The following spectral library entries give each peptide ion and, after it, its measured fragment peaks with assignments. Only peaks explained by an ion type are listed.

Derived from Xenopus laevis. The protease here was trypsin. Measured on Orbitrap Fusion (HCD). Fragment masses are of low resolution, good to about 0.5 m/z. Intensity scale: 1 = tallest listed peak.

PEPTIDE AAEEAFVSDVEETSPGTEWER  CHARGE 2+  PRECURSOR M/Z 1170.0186
272.13; 0.27 b3 / 401.07; 0.44 b4 / 490.17; 0.47 y3 / 619.17; 0.67 y4 or b6 / 661.14; 0.24 y11(2+) / 718.37; 0.46 b7
874.45; 0.91 y7 / 961.47; 0.91 y8 / 962.38; 0.31 y8+i / 1062.59; 0.22 y9 / 1191.51; 0.54 y10 / 1320.59; 0.53 y11
1321.58; 0.22 y11+i / 1621.70; 1.00 y14 / 1622.70; 0.89 y14+i / 1720.74; 0.41 y15
Conf.: firm, 99%

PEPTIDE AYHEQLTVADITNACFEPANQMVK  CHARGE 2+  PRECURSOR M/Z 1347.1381
372.11; 0.35 b3 / 473.13; 0.19 a4 / 612.18; 0.25 b5-17 / 619.34; 0.21 y5 / 629.34; 0.29 b5 / 742.41; 1.00 b6
787.40; 0.60 y7 / 788.28; 0.24 y7+i / 825.23; 0.20 b7-18 / 843.29; 0.25 b7 / 916.46; 0.23 y8 / 924.45; 0.41 b8-18
925.32; 0.21 b8-18+i / 942.38; 0.17 b8 / 1013.69; 0.26 b9 / 1032.93; 0.22 y19(2+) / 1046.63; 0.23 y9-17 / 1128.67; 0.45 b10
1452.55; 0.35 y13 / 1453.58; 0.24 y13+i / 1527.80; 0.22 b14 / 1565.73; 0.14 y14 / 1751.81; 0.32 y16 / 1752.81; 0.32 y16+i
Conf.: firm, 99%

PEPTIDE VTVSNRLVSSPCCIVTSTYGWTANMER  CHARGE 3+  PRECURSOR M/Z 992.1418
136.05; 0.17 imm. Y / 159.10; 0.15 imm. W / 175.16; 0.19 y1 / 201.11; 0.21 b2 / 272.16; 0.38 a3 / 304.10; 0.11 y2
387.17; 0.13 b4 / 501.14; 0.13 b5 / 549.18; 0.15 y4 / 620.22; 0.29 y5 / 657.33; 0.13 b6 / 721.35; 0.65 y6
722.26; 0.21 y6+i / 770.45; 0.22 b7 / 869.45; 0.60 b8 / 870.50; 0.29 b8+i / 890.44; 0.11 y7-17 / 907.37; 0.34 y7
956.53; 0.35 b9 / 964.42; 1.00 y8 / 965.39; 0.65 y8+i / 1043.67; 0.38 b10 / 1044.59; 0.14 b10+i / 1127.47; 0.53 y9
1128.47; 0.42 y9+i / 1228.63; 0.23 y10 or y22-18(2+) / 1315.59; 0.20 y11 / 1416.58; 0.23 y12 / 1417.66; 0.22 y12+i / 1558.84; 0.13 b15
Conf.: firm, 99%

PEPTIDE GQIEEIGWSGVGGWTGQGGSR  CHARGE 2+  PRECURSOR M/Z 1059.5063
186.02; 0.58 b2 / 299.20; 0.22 b3 / 376.18; 0.15 y4 / 539.26; 0.19 b5-18 / 540.17; 0.19 b5-17 / 557.28; 0.30 b5
561.21; 0.25 y6 / 662.34; 0.33 y7 / 962.42; 0.65 y10 / 963.37; 0.44 y10+i / 1000.52; 0.16 b9 / 1118.56; 0.57 y12
1119.48; 0.46 y12+i / 1188.49; 0.17 y13-17 / 1205.48; 0.93 y13 / 1206.47; 0.74 y13+i / 1391.58; 0.23 y14 / 1448.58; 0.93 y15
1449.61; 1.00 y15+i / 1561.65; 0.21 y16
Conf.: firm, 99%

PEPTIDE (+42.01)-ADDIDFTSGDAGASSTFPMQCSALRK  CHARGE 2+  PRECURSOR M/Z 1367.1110
344.03; 0.92 b3 / 429.08; 0.45 a4 / 457.20; 1.00 b4 / 572.09; 0.57 b5 / 719.28; 0.27 b6 / 820.37; 0.26 b7
828.12; 0.26 y16(2+) / 889.25; 0.14 b8-18 / 964.31; 0.15 b9 / 1033.55; 0.72 y9 / 1081.72; 0.50 y21(2+) / 1455.71; 0.32 y13
1456.67; 0.22 y13+i
Conf.: firm, 99%